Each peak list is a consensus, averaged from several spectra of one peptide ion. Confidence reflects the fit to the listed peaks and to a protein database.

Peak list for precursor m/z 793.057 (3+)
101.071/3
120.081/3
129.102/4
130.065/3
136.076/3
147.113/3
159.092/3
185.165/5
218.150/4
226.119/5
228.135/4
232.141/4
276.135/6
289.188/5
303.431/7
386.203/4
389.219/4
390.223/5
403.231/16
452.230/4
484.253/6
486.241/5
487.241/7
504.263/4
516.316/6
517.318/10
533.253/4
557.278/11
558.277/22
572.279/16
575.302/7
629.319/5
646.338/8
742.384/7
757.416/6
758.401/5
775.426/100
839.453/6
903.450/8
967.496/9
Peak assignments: {"101.071": "imm Q", "120.081": "imm F", "136.076": "imm Y", "159.092": "imm W", "185.165": "a2", "232.141": "y2", "484.253": "y9^2", "572.279": "y5", "742.384": "y7", "903.450": "b16^2", "967.496": "y9"}
Proposed peptide: VLGNAFDKEYWSPQGIPQDGR (confidence 0.60)

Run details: The sample analysed here came from Escherichia coli. MS2 fragmentation method: HCD.